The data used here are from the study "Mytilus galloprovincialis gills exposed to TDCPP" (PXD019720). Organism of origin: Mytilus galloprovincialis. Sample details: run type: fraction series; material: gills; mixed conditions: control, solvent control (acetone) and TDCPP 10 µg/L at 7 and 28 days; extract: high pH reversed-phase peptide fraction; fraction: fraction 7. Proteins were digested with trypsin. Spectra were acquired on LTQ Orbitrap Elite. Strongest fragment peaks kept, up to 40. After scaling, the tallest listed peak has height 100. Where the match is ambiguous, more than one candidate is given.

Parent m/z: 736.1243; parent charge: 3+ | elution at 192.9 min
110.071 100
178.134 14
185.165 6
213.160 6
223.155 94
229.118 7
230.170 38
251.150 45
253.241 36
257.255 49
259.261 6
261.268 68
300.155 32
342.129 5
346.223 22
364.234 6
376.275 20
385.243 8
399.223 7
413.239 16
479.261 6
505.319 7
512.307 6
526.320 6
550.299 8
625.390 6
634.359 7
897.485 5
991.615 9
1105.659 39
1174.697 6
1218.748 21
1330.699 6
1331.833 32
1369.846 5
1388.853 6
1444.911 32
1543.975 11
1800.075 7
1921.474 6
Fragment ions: 110.071 -> immonium H; 223.155 -> a2; 251.150 -> b2; 1105.659 -> y5; 230.170 -> whole tag; 300.155 -> internal LDA; 1444.911 -> y8; 1331.833 -> y7; 346.223 -> b3-H2O; 1218.748 -> y6; 376.275 -> y1; 413.239 -> internal LLDA; 1543.975 -> y9; 991.615 -> y4; 550.299 -> b5; 229.118 -> internal LD; 634.359 -> y3; 399.223 -> internal DALV; 505.319 -> y2; 213.160 -> internal LV; 185.165 -> internal LV-CO; 479.261 -> b4; 364.234 -> b3
Interpretation: HLLDALVLLINK[TMT6plex]EEK[TMT6plex]
Confidence: firm
Modified residues: a TMT 6/10/11-plex tag on K12 and a TMT 6/10/11-plex tag on K15; Chemical formula: C96[13C]8H178N22[15N]2O27; Bond coverage: 13 of 14; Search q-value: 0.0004; Protein: Cofilin (MGAL_10B014486, A0A8B6CVU1); Position in protein: 28-42; Taxon: Mytilus galloprovincialis; Order taken from the database: H1-L2